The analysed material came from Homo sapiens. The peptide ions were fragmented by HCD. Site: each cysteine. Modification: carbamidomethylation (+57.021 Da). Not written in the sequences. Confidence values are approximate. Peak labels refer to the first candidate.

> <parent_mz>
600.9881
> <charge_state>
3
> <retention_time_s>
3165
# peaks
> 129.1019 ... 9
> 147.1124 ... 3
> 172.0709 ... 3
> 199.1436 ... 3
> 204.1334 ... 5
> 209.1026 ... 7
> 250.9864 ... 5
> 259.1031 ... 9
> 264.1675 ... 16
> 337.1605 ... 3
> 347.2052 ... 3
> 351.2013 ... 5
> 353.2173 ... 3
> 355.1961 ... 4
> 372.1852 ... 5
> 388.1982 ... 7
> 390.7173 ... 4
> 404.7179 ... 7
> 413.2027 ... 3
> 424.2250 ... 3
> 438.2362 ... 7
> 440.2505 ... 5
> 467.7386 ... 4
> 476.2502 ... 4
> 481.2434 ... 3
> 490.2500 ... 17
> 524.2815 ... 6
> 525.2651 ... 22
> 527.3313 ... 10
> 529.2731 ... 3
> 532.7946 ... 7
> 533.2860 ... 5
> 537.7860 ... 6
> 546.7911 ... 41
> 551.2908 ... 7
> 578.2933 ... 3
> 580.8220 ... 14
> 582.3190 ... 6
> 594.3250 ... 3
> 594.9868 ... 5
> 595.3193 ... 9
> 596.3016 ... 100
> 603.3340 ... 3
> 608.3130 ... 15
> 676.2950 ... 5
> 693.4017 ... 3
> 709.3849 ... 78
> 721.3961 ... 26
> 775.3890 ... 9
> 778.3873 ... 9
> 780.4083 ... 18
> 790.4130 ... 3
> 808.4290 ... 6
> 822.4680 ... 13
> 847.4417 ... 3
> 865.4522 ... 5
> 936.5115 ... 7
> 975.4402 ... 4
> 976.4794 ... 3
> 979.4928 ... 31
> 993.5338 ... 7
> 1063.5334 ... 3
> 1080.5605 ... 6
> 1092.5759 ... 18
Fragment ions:
y(1) +K: 147.1124
y(2) +G: 204.1334
y(3) +F: 351.2013
y(4) +S: 438.2362
y(5) +S: 525.2651
y(6) +A: 596.3016
y(7) +I: 709.3849
y(7)^2+: 355.1961
y(8) +L: 822.4680
y(9) +N: 936.5115
y(10) +G: 993.5338
y(11) +S: 1080.5605
b(2) +AH: 209.1026
b(3) +Q: 337.1605
b(5) +TL: 551.2908
b(6) +G: 608.3130
b(7) +L: 721.3961
b(8) +S: 808.4290
b(8)^2+: 404.7179
b(9) +G: 865.4522
b(10) +N: 979.4928
b(10)^2+: 490.2500
b(11) +L: 1092.5759
b(11)^2+: 546.7911
b(12)^2+ +I: 603.3340
y(1)-H2O: 129.1019
y(6)-H2O: 578.2933
y(11)-NH3: 1063.5334
b(5)-H2O: 533.2860
b(8)-H2O: 790.4130
b(9)-H2O: 847.4417
b(9)-H2O^2+: 424.2250
b(10)-H2O^2+: 481.2434
b(11)-H2O^2+: 537.7860
b(12)-H2O^2+: 594.3250
a(7): 693.4017
parent-H2O^3+: 594.9868
parent-NH3^3+: 595.3193
internal-GN: 172.0709
internal-SGN: 259.1031
internal-LSGN: 372.1852
Peptide candidates: {"AHQTLGLSGNLIASSFGK": 0.99}
PTMs: none
Calculated mass: 1799.9530 Da
Error: -5.8 ppm
Bonds covered: 15 of 17
Protein match: 4'-phosphopantetheine phosphatase (PANK4, Q9NVE7)
Position in protein: 261-278
Organism: Homo sapiens
Precursor neutral mass: 1799.942 Da
Residues whose order the peaks leave open: A1-H2, T4-L5